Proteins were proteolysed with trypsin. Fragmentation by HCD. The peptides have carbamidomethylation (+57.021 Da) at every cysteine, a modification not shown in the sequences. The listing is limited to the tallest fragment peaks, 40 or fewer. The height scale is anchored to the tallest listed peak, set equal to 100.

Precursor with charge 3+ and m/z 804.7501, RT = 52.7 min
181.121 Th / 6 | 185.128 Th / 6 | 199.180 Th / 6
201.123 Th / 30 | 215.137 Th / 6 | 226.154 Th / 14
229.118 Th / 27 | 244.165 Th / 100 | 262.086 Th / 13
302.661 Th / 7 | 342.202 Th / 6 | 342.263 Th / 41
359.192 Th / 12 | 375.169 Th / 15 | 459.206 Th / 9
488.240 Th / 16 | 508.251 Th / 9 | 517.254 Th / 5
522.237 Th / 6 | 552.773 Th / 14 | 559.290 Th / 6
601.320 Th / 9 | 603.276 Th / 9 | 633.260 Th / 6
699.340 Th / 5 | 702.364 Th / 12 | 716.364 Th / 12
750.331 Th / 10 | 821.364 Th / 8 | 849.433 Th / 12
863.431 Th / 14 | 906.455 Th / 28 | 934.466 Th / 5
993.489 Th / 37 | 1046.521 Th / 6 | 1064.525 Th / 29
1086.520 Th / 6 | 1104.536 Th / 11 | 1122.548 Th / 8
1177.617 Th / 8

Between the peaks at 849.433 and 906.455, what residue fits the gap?
The gap amounts to 57.022; the matching residue is glycine (G) at residue mass 57.021.

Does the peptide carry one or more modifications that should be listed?
Yes. The peptide carries the following: oxidation on M5.

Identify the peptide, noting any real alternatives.
DLINM(ox)LFSTALLASGFTLEDPK 0.99

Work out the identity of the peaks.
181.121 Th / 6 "?" | 185.128 Th / 6 "internal AL" | 199.180 Th / 6 "?"
201.123 Th / 30 "a2" | 215.137 Th / 6 "internal TL" | 226.154 Th / 14 "y2-H2O"
229.118 Th / 27 "b2" | 244.165 Th / 100 "y2" | 262.086 Th / 13 "internal NM(ox)"
302.661 Th / 7 "?" | 342.202 Th / 6 "b3" | 342.263 Th / 41 "?"
359.192 Th / 12 "y3" | 375.169 Th / 15 "internal INM(ox)" | 459.206 Th / 9 "internal TLED"
488.240 Th / 16 "?" | 508.251 Th / 9 "?" | 517.254 Th / 5 "?"
522.237 Th / 6 "internal NM(ox)LF" | 552.773 Th / 14 "?" | 559.290 Th / 6 "?"
601.320 Th / 9 "y5" | 603.276 Th / 9 "b5" | 633.260 Th / 6 "?"
699.340 Th / 5 "b6-NH3" | 702.364 Th / 12 "y6" | 716.364 Th / 12 "b6"
750.331 Th / 10 "?" | 821.364 Th / 8 "?" | 849.433 Th / 12 "y7"
863.431 Th / 14 "b7" | 906.455 Th / 28 "y8" | 934.466 Th / 5 "?"
993.489 Th / 37 "y9" | 1046.521 Th / 6 "y10-H2O" | 1064.525 Th / 29 "y10"
1086.520 Th / 6 "?" | 1104.536 Th / 11 "b10-H2O" | 1122.548 Th / 8 "b10"
1177.617 Th / 8 "y11"

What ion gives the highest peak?
The peak at m/z 244.165 belongs to y2, i.e. the last 2 residues (PK), charge 1+.

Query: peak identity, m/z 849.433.
m/z 849.433 is labelled y7, which refers to the last 7 residues (FTLEDPK), charge 1+.